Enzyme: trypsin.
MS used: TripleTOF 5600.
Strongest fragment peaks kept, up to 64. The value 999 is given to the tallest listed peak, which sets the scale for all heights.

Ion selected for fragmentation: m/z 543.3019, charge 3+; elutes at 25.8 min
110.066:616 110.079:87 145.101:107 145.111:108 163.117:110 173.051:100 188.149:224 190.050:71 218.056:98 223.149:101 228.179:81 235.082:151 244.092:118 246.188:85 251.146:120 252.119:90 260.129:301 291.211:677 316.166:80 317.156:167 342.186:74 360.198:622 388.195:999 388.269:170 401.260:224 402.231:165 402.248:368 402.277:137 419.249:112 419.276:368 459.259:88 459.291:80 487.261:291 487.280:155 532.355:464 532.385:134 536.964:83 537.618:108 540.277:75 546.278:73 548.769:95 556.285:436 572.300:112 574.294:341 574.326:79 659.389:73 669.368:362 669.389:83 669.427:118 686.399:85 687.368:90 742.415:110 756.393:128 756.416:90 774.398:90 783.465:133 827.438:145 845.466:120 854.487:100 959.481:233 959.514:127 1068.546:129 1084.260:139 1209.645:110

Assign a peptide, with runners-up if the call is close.
#1 (itraq4)-DGAVSLSANHLQK(itraq4) (prob. 99%)

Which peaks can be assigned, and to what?
  291.211 y1
  317.156 b2
  360.198 a3
  388.195 b3
  401.260 y2-H2O
  402.248 y2-NH3
  419.276 y2
  487.261 b4
  532.355 y3
  548.769 b10++
  556.285 b5-H2O
  574.294 b5
  669.368 b6-H2O
  669.427 y4
  687.368 b6
  756.393 b7-H2O
  774.398 b7
  783.465 y5
  827.438 b8-H2O
  854.487 y6
  959.481 b9
  1209.645 b11